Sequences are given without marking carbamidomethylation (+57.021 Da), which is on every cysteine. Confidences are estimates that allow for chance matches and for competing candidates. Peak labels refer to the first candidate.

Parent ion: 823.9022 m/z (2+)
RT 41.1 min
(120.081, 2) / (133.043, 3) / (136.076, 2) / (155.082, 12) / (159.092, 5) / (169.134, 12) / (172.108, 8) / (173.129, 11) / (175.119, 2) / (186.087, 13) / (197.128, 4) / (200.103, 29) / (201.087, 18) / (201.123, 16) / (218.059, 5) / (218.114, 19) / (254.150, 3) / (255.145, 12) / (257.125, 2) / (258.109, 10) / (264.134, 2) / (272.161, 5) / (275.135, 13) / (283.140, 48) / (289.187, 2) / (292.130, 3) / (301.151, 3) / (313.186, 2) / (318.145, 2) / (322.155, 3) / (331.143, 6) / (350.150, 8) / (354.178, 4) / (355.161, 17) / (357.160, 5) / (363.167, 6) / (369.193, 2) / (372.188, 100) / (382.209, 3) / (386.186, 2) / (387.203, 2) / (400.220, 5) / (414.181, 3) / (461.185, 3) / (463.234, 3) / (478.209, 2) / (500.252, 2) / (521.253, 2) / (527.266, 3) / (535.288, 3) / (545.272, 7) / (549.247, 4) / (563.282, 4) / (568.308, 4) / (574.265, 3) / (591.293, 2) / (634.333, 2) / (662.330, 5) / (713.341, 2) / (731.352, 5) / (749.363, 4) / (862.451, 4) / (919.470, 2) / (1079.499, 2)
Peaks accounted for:
y2: 218.114
y3: 275.135
y4: 372.188
y6: 568.308
b2: 201.123
b3: 272.161
b4: 400.220
b5: 563.282
b6: 749.363
b7: 862.451
b8: 919.470
b9: 1079.499
y2-H2O: 200.103
y2-NH3: 201.087
y3-H2O: 257.125
y3-NH3: 258.109
y4-H2O: 354.178
y4-NH3: 355.161
b3-H2O: 254.150
b4-H2O: 382.209
b5-H2O: 545.272
b6-H2O: 731.352
a2: 173.129
a5: 535.288
internal PG: 155.082
internal PV-CO: 169.134
internal GQ: 186.087
internal PV: 197.128
internal GC: 218.059
internal QY-CO: 264.134
internal PGQ: 283.140
internal QY: 292.130
internal IAQ: 313.186
internal YW-CO: 322.155
internal LGC: 331.143
internal YW: 350.150
internal CPV: 357.160
internal AQY: 363.167
internal GCPV: 414.181
internal YWL: 463.234
internal QYW: 478.209
internal AQYW: 549.247
internal QYWL: 591.293
Imm-C(cam): 133.043
Imm-Y: 136.076
Imm-W: 159.092
Leading candidate: SIAQYWLGCPVPGQA
Est. probability: 0.99
Mods: only the fixed ones
Share of listed intensity explained: 89%
Neutral mass: 1645.790 Da
Stretches of unproven order: S1-I2, P10-V11, Q14-A15

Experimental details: The digest was prepared with trypsin. Measured on Q Exactive.